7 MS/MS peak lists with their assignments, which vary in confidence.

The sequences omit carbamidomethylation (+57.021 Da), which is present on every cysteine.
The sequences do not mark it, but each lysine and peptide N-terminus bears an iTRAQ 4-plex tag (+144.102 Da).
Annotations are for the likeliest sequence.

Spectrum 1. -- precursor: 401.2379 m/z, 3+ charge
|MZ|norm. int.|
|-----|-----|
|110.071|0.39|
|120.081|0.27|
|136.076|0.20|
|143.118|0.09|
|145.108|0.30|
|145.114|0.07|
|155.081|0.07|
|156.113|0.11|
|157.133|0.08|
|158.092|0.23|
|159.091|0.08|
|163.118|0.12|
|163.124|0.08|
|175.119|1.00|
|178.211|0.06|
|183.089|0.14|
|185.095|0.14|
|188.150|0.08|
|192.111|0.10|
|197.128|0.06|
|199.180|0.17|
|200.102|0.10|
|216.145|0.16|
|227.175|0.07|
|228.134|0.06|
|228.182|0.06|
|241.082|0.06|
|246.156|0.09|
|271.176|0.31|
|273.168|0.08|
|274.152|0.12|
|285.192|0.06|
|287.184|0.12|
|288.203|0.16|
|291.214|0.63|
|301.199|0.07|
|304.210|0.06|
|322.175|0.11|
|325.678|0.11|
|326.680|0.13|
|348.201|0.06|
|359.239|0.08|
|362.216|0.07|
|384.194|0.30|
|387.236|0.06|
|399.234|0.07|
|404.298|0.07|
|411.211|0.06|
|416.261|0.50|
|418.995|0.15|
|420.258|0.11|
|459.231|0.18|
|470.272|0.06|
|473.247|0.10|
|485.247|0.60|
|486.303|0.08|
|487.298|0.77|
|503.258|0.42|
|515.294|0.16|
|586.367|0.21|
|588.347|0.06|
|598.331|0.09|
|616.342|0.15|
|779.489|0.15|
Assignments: 175.119: y1, 288.203: y2, 359.239: y3, 416.261: y4, 487.298: y5, 586.367: y6, 216.145: b1, 287.184: b2, 503.258: b4, 616.342: b5, 158.092: y1-NH3, 271.176: y2-NH3, 399.234: y4-NH3, 470.272: y5-NH3, 485.247: b4-H2O, 598.331: b5-H2O, 188.150: a1, 588.347: a5, 200.102: internal AGA, 228.134: internal VAG, 145.108: whole tag
Plausible peptides:
1. AADTLVAGAIR, probability 0.99
Error: -2.5 ppm

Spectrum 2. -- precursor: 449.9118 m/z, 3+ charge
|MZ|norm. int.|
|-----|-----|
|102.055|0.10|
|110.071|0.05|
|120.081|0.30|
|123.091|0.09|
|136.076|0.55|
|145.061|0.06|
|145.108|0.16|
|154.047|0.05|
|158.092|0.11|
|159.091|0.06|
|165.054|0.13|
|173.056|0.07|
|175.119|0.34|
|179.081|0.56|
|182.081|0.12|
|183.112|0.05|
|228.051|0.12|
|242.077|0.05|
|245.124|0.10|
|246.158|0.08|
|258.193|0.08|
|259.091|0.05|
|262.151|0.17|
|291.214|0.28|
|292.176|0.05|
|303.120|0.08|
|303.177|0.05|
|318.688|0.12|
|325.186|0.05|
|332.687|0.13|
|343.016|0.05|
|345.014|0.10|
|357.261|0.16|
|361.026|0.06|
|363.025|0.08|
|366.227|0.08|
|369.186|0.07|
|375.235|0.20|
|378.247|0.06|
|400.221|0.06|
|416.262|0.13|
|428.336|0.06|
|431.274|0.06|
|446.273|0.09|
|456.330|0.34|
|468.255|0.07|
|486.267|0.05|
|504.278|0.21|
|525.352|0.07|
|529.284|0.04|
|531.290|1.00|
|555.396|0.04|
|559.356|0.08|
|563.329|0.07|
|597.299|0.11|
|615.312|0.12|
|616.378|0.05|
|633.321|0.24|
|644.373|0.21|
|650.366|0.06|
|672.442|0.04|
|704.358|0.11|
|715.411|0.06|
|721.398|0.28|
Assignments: 175.119: y1, 262.151: y2, 375.235: y3, 504.278: y4, 633.321: y5, 704.358: y6, 246.158: b1, 416.262: b3, 531.290: b4, 644.373: b5, 715.411: b6, 158.092: y1-NH3, 245.124: y2-NH3, 486.267: y4-H2O, 615.312: y5-H2O, 400.221: y7-H2O++, 616.378: a5, 102.055: imm E, 145.108: whole tag
Plausible peptides:
1. TLGDLAEELSR, probability 0.99
Error: -2.1 ppm

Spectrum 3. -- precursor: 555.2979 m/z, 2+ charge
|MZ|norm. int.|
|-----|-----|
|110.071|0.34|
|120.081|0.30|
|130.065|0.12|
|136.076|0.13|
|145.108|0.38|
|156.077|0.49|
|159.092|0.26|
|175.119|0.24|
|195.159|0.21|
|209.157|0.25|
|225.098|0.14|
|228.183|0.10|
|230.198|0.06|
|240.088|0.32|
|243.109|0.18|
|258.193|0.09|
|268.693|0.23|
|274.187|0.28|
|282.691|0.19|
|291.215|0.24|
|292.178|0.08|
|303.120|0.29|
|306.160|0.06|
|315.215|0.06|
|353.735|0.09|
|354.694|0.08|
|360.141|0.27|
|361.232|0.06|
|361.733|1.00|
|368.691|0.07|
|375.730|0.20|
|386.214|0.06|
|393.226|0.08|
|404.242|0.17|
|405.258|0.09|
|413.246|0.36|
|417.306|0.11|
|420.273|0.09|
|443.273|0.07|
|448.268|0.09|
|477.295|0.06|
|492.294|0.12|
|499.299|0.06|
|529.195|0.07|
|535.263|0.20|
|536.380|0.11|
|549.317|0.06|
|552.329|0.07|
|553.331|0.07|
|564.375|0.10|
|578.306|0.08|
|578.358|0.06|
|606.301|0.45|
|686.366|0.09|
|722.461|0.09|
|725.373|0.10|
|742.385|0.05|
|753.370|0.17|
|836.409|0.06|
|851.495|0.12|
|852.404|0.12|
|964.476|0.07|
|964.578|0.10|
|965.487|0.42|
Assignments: 175.119: y1, 274.187: y2, 852.404: y7, 258.193: b1, 315.215: b2, 836.409: b6, 230.198: a1, 120.081: imm F, 145.108: whole tag
Plausible peptides:
1. LGVCFDVR, probability 0.90
Error: -0.8 ppm

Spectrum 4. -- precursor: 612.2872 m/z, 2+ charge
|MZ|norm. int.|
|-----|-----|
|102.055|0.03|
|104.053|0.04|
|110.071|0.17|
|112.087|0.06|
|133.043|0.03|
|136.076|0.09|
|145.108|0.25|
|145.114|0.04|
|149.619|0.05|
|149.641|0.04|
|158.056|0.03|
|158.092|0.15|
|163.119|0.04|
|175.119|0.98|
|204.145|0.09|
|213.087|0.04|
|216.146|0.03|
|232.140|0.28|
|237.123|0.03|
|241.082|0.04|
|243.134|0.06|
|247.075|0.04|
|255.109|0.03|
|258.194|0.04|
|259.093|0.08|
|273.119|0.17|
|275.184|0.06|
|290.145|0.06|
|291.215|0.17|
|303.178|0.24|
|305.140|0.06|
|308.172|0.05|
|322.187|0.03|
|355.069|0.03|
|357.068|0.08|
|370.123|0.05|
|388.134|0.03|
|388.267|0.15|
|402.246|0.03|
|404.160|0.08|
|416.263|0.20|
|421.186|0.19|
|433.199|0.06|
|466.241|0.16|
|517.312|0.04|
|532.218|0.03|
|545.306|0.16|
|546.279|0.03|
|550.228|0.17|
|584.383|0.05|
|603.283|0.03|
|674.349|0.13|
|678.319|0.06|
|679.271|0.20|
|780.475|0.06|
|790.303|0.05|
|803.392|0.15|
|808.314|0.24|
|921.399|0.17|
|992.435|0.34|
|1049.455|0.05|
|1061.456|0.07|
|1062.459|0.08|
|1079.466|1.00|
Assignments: 175.119: y1, 303.178: y2, 416.263: y3, 545.306: y4, 674.349: y5, 803.392: y6, 421.186: b2, 550.228: b3, 679.271: b4, 808.314: b5, 921.399: b6, 1049.455: b7, 158.092: y1-NH3, 532.218: b3-H2O, 790.303: b5-H2O, 603.283: prec-H2O++, 241.082: internal EE-H2O, 243.134: internal EL, 259.093: internal EE, 370.123: internal EEE-H2O, 388.134: internal EEE, 102.055: imm E, 104.053: imm M, 112.087: imm R-NH3, 145.108: whole tag
Plausible peptides:
1. EM[+15.9949]EEELQR, probability 0.99
Error: -1.9 ppm

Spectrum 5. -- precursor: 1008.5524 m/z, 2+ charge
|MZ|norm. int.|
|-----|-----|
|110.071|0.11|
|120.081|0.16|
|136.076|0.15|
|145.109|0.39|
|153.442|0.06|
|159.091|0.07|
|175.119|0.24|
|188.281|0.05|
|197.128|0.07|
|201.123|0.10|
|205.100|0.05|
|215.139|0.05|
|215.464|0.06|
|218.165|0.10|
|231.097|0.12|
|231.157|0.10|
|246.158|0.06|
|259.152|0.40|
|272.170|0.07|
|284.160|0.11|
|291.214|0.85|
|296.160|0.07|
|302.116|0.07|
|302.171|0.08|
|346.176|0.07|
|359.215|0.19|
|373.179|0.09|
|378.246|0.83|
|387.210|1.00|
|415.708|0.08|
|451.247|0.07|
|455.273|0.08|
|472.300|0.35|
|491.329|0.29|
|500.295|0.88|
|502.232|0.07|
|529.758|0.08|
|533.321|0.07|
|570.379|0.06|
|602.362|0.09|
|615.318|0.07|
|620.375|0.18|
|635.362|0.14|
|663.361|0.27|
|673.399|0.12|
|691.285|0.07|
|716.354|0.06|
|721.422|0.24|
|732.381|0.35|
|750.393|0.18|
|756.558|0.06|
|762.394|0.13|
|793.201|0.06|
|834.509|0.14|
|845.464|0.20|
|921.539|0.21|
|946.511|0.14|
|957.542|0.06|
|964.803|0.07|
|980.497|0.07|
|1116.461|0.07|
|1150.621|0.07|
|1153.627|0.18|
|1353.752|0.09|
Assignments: 291.214: y1, 378.246: y2, 491.329: y3, 620.375: y4, 721.422: y5, 834.509: y6, 921.539: y7, 1153.627: y9, 1353.752: y11, 259.152: b1, 387.210: b2, 500.295: b3, 663.361: b4, 750.393: b5, 602.362: y4-H2O, 732.381: b5-H2O, 845.464: b6-H2O, 946.511: b7-H2O, 231.157: a1, 359.215: a2, 472.300: a3, 635.362: a4, 197.128: internal IT-H2O, 201.123: internal SI, 215.139: internal IT, 231.097: internal TE, 284.160: internal SIT-H2O, 302.171: internal SIT, 136.076: imm Y, 145.109: whole tag
Plausible peptides:
1. NQLYSITMSLTEISK, probability 0.99
Error: +2.5 ppm

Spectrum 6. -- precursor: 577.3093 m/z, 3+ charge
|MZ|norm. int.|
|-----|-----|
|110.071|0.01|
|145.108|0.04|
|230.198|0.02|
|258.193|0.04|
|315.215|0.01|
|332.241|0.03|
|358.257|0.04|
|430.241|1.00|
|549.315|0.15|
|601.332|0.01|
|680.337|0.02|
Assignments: 680.337: y5, 601.332: b4, 110.071: imm H, 145.108: whole tag
Plausible peptides:
1. EVVELAQHYENVR, probability 0.60
2. none of these, probability 0.40

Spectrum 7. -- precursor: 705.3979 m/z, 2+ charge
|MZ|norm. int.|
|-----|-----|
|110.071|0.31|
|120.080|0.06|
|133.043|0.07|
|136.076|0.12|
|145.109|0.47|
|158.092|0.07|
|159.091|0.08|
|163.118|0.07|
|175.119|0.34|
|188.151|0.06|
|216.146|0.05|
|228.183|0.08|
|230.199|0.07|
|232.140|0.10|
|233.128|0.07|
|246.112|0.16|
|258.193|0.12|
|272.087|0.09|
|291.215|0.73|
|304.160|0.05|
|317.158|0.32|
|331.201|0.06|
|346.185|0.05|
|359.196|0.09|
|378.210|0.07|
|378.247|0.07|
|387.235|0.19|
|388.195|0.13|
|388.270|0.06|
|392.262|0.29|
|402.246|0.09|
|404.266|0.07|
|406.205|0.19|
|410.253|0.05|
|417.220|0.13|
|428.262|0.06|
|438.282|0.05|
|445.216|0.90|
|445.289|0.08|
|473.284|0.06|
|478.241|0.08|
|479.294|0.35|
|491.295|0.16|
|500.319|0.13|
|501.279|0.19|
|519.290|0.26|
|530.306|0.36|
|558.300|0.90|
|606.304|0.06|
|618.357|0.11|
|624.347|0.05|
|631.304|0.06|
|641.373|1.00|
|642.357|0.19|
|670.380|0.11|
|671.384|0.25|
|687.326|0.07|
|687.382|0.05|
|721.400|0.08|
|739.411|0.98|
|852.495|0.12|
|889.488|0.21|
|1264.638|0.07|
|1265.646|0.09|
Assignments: 291.215: y1, 392.262: y2, 479.294: y3, 642.357: y4, 739.411: y5, 852.495: y6, 317.158: b2, 445.216: b3, 558.300: b4, 671.384: b5, 624.347: y4-H2O, 721.400: y5-H2O, 417.220: a3, 530.306: a4, 136.076: imm Y, 145.109: whole tag
Plausible peptides:
1. GDQLIPYSTK, probability 0.99
Error: +0.5 ppm

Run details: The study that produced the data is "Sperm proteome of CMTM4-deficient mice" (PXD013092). The sample was taken from Mus musculus. Proteins were digested with trypsin. These spectra were measured on Q Exactive.